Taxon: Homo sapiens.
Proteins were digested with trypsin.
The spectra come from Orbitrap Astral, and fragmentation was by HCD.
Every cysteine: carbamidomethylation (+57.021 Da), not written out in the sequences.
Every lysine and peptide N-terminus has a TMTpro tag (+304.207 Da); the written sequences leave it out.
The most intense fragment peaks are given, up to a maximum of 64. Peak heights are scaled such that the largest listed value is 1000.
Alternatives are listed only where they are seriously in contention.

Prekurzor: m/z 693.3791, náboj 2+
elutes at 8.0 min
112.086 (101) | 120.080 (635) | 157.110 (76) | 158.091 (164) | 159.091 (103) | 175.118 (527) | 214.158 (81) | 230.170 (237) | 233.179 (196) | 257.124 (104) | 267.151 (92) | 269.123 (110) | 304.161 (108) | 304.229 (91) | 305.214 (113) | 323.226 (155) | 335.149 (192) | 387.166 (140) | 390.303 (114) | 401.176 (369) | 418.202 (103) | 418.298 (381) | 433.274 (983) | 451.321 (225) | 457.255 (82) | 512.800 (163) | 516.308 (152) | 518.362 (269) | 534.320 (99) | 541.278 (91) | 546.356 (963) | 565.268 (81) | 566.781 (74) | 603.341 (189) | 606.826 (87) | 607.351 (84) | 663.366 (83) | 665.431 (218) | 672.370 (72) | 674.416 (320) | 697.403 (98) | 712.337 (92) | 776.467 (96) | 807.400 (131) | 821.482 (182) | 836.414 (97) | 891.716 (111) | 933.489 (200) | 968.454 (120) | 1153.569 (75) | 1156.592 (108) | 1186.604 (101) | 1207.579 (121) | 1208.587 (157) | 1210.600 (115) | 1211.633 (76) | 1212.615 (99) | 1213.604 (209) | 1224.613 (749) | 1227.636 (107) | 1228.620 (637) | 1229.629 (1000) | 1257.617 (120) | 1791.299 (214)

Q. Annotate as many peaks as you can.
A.
175.118,y1 +R
304.161,y2 +E
418.202,y3 +N
565.268,y4 +F
712.337,y5 +F
968.454,y7 +QQ
418.298,b1 +L
546.356,b2 +Q
674.416,b3 +Q
821.482,b4 +F
1211.633,b7 +FNE
158.091,y1-NH3
401.176,y3-NH3
390.303,a1
518.362,a2
112.086,imm. R-NH3
120.080,imm. F
305.214,cleaved tag

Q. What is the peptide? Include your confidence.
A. LQQFFNER
Confidence: secure

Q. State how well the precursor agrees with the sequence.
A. Theory gives m/z 693.3785; the error is then +0.9 ppm.

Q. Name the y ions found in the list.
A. y1, y2, y3, y4, y5 and y7.

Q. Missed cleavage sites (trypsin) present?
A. None were missed.